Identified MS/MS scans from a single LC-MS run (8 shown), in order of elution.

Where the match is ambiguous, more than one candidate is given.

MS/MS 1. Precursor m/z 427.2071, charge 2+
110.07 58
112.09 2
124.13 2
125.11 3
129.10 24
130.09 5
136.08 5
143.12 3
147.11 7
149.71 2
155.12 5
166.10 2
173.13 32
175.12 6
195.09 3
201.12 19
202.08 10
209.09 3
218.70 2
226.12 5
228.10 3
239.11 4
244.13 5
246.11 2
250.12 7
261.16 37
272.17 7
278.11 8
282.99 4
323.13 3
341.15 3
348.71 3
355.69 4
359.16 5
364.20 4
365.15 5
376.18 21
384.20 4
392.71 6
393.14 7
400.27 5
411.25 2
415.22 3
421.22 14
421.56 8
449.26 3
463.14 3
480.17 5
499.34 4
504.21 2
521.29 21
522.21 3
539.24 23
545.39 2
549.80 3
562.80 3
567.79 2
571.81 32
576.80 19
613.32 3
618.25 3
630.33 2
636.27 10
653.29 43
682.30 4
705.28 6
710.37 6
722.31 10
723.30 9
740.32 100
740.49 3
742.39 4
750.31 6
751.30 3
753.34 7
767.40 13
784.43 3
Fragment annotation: y(1) +K (147.11) | y(2) +N (261.16) | y(3) +D (376.18) | y(4) +Y (539.24) | y(5) +N (653.29) | y(6) +S (740.32) | b(2) +LS (201.12) | y(1)-H2O (129.10) | y(1)-NH3 (130.09) | y(2)-NH3 (244.13) | y(3)-NH3 (359.16) | y(4)-NH3 (522.21) | y(5)-NH3 (636.27) | y(6)-H2O (722.31) | y(6)-NH3 (723.30) | a(2) (173.13) | int SN (202.08) | int NY-CO (250.12) | int NY (278.11) | int SNY (365.15) | int NYD (393.14) | int SNYD (480.17) | Y immonium (136.08)
Proposed peptide: LSNYDNK (99%)
Chemical formula: C36H56N10O14; Matched intensity: 54%; Bonds covered: 6 of 6; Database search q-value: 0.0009; Organism: Methanococcus maripaludis; Order taken from the database: none

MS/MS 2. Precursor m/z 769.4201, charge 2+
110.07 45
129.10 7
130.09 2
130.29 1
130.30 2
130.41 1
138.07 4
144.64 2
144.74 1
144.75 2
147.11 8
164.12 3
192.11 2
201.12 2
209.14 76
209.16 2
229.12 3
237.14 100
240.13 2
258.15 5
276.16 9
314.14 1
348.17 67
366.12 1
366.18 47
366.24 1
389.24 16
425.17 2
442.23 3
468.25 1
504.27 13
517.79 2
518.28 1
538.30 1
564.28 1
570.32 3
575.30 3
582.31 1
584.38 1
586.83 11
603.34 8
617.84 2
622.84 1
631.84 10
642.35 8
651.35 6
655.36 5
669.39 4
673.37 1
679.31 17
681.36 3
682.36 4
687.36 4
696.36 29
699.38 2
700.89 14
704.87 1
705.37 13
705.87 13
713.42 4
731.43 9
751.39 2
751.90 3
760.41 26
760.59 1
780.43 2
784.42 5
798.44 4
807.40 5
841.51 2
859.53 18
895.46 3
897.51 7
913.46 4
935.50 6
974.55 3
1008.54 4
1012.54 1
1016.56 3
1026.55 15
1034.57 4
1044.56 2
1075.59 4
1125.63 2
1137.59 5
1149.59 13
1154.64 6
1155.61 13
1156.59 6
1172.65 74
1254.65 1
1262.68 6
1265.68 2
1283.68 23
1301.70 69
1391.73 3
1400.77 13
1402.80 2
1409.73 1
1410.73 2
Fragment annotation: y(1) +K (147.11) | y(2) +E (276.16) | y(3) +L (389.24) | y(4) +D (504.27) | y(5) +V (603.34) | y(6) +K (731.43) | y(7) +K (859.53) | y(8) +D (974.55) | y(9) +T (1075.59) | y(9)++ (538.30) | y(10) +P (1172.65) | y(10)++ (586.83) | y(11) +E (1301.70) | y(11)++ (651.35) | y(12) +V (1400.77) | y(12)++ (700.89) | b(2) +HV (237.14) | b(3) +E (366.18) | b(5) +PT (564.28) | b(6) +D (679.31) | b(7) +K (807.40) | b(8) +K (935.50) | b(8)++ (468.25) | b(9) +V (1034.57) | b(9)++ (517.79) | b(10) +D (1149.59) | b(10)++ (575.30) | b(11) +L (1262.68) | b(11)++ (631.84) | b(12)++ +E (696.36) | y(1)-H2O (129.10) | y(1)-NH3 (130.09) | y(2)-H2O (258.15) | y(6)-H2O (713.42) | y(7)-H2O (841.51) | y(10)-H2O (1154.64) | y(11)-H2O (1283.68) | y(11)-H2O++ (642.35) | b(3)-H2O (348.17) | b(9)-H2O (1016.56) | b(12)-H2O++ (687.36) | a(2) (209.14) | parent-H2O++ (760.41) | int VE-CO (201.12) | int VE (229.12) | int PTD (314.14) | int PTDKKV (669.39) | H immonium (110.07)
Proposed peptide: HVEPTDKKVDLEK (99%)
Chemical formula: C67H112N18O23; Matched intensity: 83%; Bonds covered: 12 of 12; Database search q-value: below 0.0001; Organism: Methanococcus maripaludis; Order taken from the database: none

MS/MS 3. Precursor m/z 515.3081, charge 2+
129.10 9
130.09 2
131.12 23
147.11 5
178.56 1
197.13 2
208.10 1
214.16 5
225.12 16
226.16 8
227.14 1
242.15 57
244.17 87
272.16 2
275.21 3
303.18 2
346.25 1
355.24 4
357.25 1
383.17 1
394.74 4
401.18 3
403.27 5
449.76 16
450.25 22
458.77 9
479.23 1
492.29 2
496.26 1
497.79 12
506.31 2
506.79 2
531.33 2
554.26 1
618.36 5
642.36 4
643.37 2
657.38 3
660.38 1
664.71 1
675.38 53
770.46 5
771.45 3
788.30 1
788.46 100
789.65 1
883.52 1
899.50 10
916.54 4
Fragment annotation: y(1) +K (147.11) | y(2) +K (275.21) | y(3) +A (346.25) | y(4) +G (403.27) | y(6) +SQ (618.36) | y(7) +G (675.38) | y(8) +I (788.46) | y(8)++ (394.74) | y(9) +Q (916.54) | y(9)++ (458.77) | b(2) +LQ (242.15) | b(3) +I (355.24) | y(1)-H2O (129.10) | y(1)-NH3 (130.09) | y(7)-H2O (657.38) | y(8)-H2O (770.46) | y(9)-NH3 (899.50) | y(9)-H2O++ (449.76) | y(9)-NH3++ (450.25) | b(2)-NH3 (225.12) | a(2) (214.16) | parent-H2O++ (506.31) | parent-NH3++ (506.79)
Proposed peptide: LQIGSQGAKK (99%)
Chemical formula: C44H80N14O14; Matched intensity: 67%; Bonds covered: 8 of 9; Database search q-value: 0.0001; Organism: Methanococcus maripaludis; Order taken from the database: S5-Q6

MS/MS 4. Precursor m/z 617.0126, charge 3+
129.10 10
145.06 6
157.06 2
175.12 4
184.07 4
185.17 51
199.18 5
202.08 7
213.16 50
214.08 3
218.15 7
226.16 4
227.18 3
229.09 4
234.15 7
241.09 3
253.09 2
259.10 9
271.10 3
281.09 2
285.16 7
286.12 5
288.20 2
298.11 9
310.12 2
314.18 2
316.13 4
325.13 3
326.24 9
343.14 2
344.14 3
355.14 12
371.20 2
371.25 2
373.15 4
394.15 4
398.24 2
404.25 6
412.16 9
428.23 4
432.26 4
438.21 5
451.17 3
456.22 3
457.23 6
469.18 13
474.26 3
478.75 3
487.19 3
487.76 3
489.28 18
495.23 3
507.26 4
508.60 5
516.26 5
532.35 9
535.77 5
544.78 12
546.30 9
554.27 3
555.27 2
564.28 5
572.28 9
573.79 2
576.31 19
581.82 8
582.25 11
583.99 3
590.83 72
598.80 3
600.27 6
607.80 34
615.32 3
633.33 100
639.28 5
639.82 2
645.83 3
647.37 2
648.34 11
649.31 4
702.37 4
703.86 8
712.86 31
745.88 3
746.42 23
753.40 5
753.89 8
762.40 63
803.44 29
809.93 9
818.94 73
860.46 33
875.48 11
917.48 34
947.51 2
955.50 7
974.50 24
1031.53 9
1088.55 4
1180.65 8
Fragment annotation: y(2) +SK (234.15) | y(4) +GI (404.25) | y(5) +K (532.35) | y(6) +D (647.37) | y(9) +GNH (955.50) | y(11) +PK (1180.65) | y(11)++ (590.83) | y(12)++ +D (648.34) | y(13)++ +E (712.86) | y(14)++ +V (762.40) | y(14)+++ (508.60) | y(15)++ +I (818.94) | y(15)+++ (546.30) | y(16)++ +L (875.48) | y(16)+++ (583.99) | b(2) +VL (213.16) | b(3) +I (326.24) | y(1)-H2O (129.10) | y(11)-H2O++ (581.82) | y(12)-NH3++ (639.82) | y(13)-H2O++ (703.86) | y(14)-H2O++ (753.40) | y(14)-NH3++ (753.89) | y(15)-H2O++ (809.93) | a(2) (185.17) | int LI-CO (199.18) | int PK (226.16) | int LI (227.18) | int HD (253.09) | int VED (344.14) | int HDKG (438.21) | int IVED (457.23) | int NHDK (495.23)
Proposed peptide: VLIVEDPKGNHDKGISK (99%)
Chemical formula: C81H137N23O26; Matched intensity: 47%; Bonds covered: 11 of 16; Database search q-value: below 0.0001; Organism: Methanococcus maripaludis; Order taken from the database: P7-K8, G9-H11, G14-I15, S16-K17

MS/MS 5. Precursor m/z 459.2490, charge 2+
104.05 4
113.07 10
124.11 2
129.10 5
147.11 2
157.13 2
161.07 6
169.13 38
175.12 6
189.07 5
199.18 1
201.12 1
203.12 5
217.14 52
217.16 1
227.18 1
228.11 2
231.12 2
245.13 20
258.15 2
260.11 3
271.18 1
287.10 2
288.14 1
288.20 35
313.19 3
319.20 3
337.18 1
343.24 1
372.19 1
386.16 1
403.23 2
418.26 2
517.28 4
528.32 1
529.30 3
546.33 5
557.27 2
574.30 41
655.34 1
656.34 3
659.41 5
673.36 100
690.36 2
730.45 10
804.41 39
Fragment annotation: y(1) +R (175.12) | y(2) +I (288.20) | y(3) +D (403.23) | y(4) +N (517.28) | y(5) +G (574.30) | y(6) +V (673.36) | y(6)++ (337.18) | y(7) +M (804.41) | b(2) +IM (245.13) | y(2)-NH3 (271.18) | y(5)-NH3 (557.27) | y(6)-NH3 (656.34) | a(2) (217.14) | int MV-CO (203.12) | int MV (231.12) | int GND (287.10) | M immonium (104.05)
Proposed peptide: IMVGNDIR (99%)
Chemical formula: C38H68N12O12S; Matched intensity: 73%; Bonds covered: 7 of 7; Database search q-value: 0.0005; Organism: Methanococcus maripaludis; Order taken from the database: none

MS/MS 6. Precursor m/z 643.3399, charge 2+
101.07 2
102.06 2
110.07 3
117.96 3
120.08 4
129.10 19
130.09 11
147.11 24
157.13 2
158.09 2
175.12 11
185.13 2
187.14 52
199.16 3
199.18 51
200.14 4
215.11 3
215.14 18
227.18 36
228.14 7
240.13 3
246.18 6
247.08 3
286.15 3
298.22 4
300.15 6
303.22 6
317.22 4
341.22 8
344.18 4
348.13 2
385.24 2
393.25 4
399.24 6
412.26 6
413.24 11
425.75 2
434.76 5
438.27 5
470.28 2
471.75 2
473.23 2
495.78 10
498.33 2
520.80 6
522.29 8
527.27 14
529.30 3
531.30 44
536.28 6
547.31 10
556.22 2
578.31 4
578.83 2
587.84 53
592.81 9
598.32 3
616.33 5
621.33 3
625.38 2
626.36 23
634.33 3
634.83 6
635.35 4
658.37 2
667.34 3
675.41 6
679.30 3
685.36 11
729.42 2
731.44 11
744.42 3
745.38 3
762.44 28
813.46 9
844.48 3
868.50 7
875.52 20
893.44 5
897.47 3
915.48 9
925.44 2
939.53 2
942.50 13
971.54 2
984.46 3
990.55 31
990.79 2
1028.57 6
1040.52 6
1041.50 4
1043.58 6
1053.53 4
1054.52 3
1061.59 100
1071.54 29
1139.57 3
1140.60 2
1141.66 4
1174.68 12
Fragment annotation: y(1) +K (147.11) | y(2) +V (246.18) | y(3) +F (393.25) | y(4) +E (522.29) | y(5) +Y (685.36) | y(6) +K (813.46) | y(7) +E (942.50) | y(7)++ (471.75) | y(8) +E (1071.54) | y(8)++ (536.28) | y(9)++ +L (592.81) | b(2) +TL (215.14) | b(3) +E (344.18) | b(4) +E (473.23) | b(7) +KYE (893.44) | b(8) +F (1040.52) | b(9) +V (1139.57) | y(1)-H2O (129.10) | y(1)-NH3 (130.09) | y(5)-H2O (667.34) | y(8)-H2O (1053.53) | y(8)-NH3 (1054.52) | y(8)-H2O++ (527.27) | a(2) (187.14) | parent-H2O++ (634.33) | parent-NH3++ (634.83) | E immonium (102.06) | F immonium (120.08)
Proposed peptide: TLEEKYEFVK (99%)
Chemical formula: C60H92N12O19; Matched intensity: 30%; Bonds covered: 9 of 9; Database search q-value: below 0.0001; Organism: Methanococcus maripaludis; Order taken from the database: none

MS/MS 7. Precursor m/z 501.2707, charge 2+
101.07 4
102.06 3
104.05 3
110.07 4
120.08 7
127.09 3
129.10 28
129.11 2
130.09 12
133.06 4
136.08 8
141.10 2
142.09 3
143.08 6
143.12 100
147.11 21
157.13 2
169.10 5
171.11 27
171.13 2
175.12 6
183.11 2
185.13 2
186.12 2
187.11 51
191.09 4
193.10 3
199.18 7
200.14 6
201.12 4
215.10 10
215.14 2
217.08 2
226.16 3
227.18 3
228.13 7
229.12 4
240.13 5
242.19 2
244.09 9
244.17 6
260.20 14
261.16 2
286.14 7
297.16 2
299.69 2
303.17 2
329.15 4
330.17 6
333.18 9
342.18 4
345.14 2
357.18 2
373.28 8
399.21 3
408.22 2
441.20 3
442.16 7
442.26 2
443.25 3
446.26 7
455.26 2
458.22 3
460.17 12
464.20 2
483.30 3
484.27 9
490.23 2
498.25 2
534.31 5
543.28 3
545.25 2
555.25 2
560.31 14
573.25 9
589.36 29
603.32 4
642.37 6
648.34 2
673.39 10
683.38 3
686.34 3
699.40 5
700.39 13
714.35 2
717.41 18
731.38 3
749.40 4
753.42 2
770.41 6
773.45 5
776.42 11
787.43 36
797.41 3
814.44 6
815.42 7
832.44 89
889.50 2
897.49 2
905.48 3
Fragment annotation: y(1) +K (147.11) | y(3) +GE (333.18) | y(4) +I (446.26) | y(5) +N (560.31) | y(6) +I (673.39) | y(7) +N (787.43) | b(2) +DV (215.10) | b(3) +N (329.15) | y(1)-H2O (129.10) | y(1)-NH3 (130.09) | y(5)-NH3 (543.28) | y(7)-NH3 (770.41) | a(2) (187.11) | int NIN (342.18) | int NINI (455.26) | E immonium (102.06)
Proposed peptide: DVNINIGEK (99%)
Chemical formula: C42H72N12O16; Matched intensity: 27%; Bonds covered: 6 of 8; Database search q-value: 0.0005; Organism: Methanococcus maripaludis; Order taken from the database: D1-V2, G7-E8
Probable second peptide in the scan: GLDQSEILK (2+), giving b(2) (171.11) | y(2) (260.20) | b(3) (286.14) | y(3) (373.28) | y(5) (589.36) | y(6) (717.41) | y(7) (832.44)

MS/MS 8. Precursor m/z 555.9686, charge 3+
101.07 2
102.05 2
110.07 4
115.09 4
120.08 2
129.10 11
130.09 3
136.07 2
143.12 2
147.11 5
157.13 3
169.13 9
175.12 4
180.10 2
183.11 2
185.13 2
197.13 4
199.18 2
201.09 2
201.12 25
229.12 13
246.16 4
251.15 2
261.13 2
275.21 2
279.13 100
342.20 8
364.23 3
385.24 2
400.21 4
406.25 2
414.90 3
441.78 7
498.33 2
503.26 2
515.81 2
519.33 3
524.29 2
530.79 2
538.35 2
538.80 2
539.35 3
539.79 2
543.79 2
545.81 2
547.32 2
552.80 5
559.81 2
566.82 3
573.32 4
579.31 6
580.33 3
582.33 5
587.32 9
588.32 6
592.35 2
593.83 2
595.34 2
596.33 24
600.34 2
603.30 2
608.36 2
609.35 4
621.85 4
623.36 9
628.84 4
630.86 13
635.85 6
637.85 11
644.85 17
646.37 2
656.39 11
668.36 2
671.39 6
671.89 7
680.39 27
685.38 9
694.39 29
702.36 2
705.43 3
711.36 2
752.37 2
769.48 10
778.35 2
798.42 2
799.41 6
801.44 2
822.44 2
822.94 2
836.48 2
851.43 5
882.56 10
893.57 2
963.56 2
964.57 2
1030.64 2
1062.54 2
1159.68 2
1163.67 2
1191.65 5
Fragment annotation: y(2) +PY (279.13) | b(2) +EV (229.12) | b(9)++ (539.79) | b(10) +L (1191.65) | b(10)++ (596.33) | b(11)++ +P (644.85) | b(12)++ +V (694.39) | b(10)-H2O++ (587.32) | b(11)-H2O++ (635.85) | b(12)-H2O++ (685.38) | a(1) (102.05) | a(2) (201.12) | int PV-CO (169.13) | int PV (197.13) | H immonium (110.07) | Y immonium (136.07)
Proposed peptide: EVEHRKEIGLPVPY (90%)
Chemical formula: C76H120N20O22; Matched intensity: 45%; Bonds covered: 5 of 13; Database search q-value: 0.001; Organism: Methanococcus maripaludis; Order taken from the database: E1-V2, E3-G9, P13-Y14
Probable second peptide in the scan: DILIHLMKK (2+), giving y(1) (147.11) | y(2) (275.21) | b(3) (342.20) | y(3) (406.25) | y(4) (519.33) | b(5) (592.35) | y(5) (656.39) | y(6) (769.48) | b(7) (836.48) | y(7) (882.56) | b(8) (964.57)

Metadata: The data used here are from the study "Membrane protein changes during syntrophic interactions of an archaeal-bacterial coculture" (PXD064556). The study covers Nitratidesulfovibrio vulgaris str. Hildenborough and Methanococcus maripaludis S2. Digest: trypsin. The instrument was Orbitrap Exploris 480, and the fragmentation method was HCD.